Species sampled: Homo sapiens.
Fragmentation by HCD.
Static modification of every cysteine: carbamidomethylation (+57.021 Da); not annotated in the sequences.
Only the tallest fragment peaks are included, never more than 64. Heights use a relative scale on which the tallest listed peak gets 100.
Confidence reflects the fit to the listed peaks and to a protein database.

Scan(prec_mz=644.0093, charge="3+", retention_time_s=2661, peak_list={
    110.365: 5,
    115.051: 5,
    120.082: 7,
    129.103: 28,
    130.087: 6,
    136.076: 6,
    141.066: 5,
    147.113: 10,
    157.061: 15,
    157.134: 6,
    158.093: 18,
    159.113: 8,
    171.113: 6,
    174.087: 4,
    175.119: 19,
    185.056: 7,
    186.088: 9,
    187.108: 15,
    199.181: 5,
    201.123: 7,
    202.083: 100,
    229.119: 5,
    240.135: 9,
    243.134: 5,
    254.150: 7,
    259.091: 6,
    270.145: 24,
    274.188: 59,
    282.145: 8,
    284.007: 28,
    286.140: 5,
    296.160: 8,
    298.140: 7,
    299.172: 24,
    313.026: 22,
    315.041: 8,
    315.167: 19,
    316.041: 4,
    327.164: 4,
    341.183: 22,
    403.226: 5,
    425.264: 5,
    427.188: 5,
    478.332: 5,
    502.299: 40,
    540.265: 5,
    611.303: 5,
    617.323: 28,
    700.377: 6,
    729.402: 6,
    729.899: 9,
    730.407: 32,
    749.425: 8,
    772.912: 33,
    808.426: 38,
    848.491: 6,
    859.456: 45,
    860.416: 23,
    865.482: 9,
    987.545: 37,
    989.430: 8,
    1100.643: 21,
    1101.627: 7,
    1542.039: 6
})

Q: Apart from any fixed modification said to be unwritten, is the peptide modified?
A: None.

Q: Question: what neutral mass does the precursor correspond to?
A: In daltons, 1929.006, from (m/z − 1.00728) × 3.

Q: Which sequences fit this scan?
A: SNLASVEELKEIDVEVR, very strong, 99%

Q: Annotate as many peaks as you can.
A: y1-NH3 (158.093) | int SV-CO (159.113) | a2 (174.087) | y1 (175.119) | b2-NH3 (185.056) | int SV (187.108) | int VE-CO (201.123) | b2 (202.083) | int VE (229.119) | int EL (243.134) | int EE (259.091) | y2 (274.188) | b3-NH3 (298.140) | int NLA (299.172) | b3 (315.167) | y3 (403.226) | y4 (502.299) | y5 (617.323) | y12^2 (729.402) | y12^2 isotope (729.899) | y6 (730.407) | y13^2 (772.912) | y14^2 (808.426) | y7 (859.456) | y8 (987.545) | y9 (1100.643)

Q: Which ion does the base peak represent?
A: mz=202.083; ion=b2; description=the first 2 residues (SN), charge 1+

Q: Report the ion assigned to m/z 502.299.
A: Ion y4 is the peak at m/z 502.299: the last 4 residues (VEVR), charge 1+.

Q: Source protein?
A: Pyruvate dehydrogenase E1 component subunit alpha, somatic form, mitochondrial (PDHA1, P08559), residues 327 to 343.